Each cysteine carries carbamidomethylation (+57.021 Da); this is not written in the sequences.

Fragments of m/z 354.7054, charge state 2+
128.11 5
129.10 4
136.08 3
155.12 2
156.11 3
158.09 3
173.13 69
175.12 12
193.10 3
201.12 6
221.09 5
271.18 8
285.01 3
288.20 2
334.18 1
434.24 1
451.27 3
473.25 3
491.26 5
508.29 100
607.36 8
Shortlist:
1. TVGYLR 50%
2. TVGYIR 50%
Leucine and isoleucine cannot be told apart here.
Identified fragments under the best match:
immonium Y	136.08
y1-NH3	158.09
a2	173.13
y1	175.12
internal GY-CO	193.10
b2	201.12
internal GY	221.09
y2-NH3	271.18
y2	288.20
internal GYL	334.18
y3-NH3	434.24
y3	451.27
y4-NH3	491.26
y4	508.29
y5	607.36

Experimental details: The origin of the sample is Homo sapiens. Enzyme used for proteolysis: trypsin. Precursors were fragmented using HCD.